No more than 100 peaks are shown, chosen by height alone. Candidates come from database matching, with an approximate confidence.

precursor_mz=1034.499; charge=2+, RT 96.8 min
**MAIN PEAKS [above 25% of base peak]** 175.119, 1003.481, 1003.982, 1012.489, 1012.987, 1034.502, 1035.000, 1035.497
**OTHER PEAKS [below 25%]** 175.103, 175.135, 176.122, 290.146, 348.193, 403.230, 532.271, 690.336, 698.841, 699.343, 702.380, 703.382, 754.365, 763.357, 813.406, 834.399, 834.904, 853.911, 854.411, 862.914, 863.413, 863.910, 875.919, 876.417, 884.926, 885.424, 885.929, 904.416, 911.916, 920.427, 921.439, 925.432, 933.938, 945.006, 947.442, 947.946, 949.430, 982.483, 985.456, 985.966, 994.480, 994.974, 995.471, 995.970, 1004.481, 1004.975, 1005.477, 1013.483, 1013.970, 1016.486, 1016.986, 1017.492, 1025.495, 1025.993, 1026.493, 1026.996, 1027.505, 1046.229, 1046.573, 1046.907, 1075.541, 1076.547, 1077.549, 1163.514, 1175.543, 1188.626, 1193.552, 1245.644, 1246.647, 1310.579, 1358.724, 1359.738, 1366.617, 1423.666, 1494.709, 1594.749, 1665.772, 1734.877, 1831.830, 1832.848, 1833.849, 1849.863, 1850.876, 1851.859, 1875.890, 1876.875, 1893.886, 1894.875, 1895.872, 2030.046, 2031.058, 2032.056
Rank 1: LADTAAELGLPFEAVELDR plus a calcium ion in place of two protons (+37.947 Da), site not determined 90%
Measured neutral mass: 2066.983 Da
Interpreted peaks: 1035.000 (parent++ iso1) | 1034.502 (parent++) | 175.119 (y1) | 1035.497 (parent++ iso2) | 1025.993 (parent-NH3++) | 1025.495 (parent-H2O++) | 1026.493 (parent-NH3++ iso1) | 885.424 (y16++ iso1) | 1894.875 (b18 iso1) | 884.926 (y16++) | 1893.886 (b18) | 1075.541 (y9) | 403.230 (y3) | 1076.547 (y9 iso1) | 702.380 (y6) | 1245.644 (y11) | 876.417 (y16-NH3++) | 1895.872 (b18 iso2) | 1026.996 (parent-NH3++ iso2) | 532.271 (y4) | 290.146 (y2) | 885.929 (y16++ iso2) | 813.406 (y7-H2O) | 875.919 (y16-H2O++) | 1246.647 (y11 iso1) | 834.399 (y15++) | 1359.738 (y12 iso1) | 176.122 (y1 iso1) | 1358.724 (y12) | 703.382 (y6 iso1) | 1188.626 (y10) | 754.365 (y13-H2O++) | 1875.890 (b18-H2O) | 834.904 (y15++ iso1) | 933.938 (y17-NH3++) | 1366.617 (b13) | 1665.772 (b16) | 1077.549 (y9 iso2) | 763.357 (y13++) | 1027.505 (parent-NH3++ iso3)

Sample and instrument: Species: Paracoccus denitrificans SD1. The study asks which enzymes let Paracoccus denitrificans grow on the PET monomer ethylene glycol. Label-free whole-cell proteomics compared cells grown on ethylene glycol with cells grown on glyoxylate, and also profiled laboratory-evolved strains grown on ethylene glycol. Recorded for this sample: material: cells. Proteolysis was carried out with trypsin. Fragment spectra were generated by HCD and measured on Orbitrap Exploris 480.